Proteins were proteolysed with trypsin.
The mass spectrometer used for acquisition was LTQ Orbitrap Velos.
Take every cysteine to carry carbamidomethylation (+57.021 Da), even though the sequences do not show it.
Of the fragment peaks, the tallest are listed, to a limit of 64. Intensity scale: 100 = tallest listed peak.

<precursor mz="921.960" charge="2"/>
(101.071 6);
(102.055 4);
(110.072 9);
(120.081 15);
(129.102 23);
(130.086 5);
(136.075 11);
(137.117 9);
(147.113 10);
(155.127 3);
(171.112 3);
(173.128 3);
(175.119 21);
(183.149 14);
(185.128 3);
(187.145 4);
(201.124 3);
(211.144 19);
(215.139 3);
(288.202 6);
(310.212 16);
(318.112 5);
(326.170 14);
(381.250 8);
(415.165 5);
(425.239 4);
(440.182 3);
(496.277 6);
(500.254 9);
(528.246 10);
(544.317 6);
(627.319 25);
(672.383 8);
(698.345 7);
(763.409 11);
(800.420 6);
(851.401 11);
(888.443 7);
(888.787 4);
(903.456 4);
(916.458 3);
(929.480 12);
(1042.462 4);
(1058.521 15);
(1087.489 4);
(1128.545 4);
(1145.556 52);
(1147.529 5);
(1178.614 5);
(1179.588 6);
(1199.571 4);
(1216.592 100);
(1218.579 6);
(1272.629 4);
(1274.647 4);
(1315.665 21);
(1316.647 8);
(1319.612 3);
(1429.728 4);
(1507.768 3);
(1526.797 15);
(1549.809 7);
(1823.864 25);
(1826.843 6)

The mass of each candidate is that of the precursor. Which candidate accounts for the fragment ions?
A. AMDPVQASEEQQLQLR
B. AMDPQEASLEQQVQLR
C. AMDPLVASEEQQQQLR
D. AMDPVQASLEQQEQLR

C
Per candidate, the matched b and y ions number 5 for A, 5 for B, 15 for C and 5 for D.

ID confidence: high, 90%
Peak annotations: Imm-Q = 101.07; Imm-E = 102.06; VA internal = 171.11; y1 = 175.12; PL-CO internal = 183.15; PL internal = 211.14; y2 = 288.20; PLV internal = 310.21; b3 = 318.11; DPL internal = 326.17; PLVA internal = 381.25; b4 = 415.17; DPLV internal = 425.24; a5 = 500.25; b5 = 528.25; y4 = 544.32; b6 = 627.32; y5 = 672.38; b7 = 698.35; y13²⁺ = 763.41; y7 = 929.48; y8 = 1058.52; y9-NH3 = 1128.55; y9 = 1145.56; y10-NH3 = 1199.57; y10 = 1216.59; y11 = 1315.67; y13-H2O = 1507.77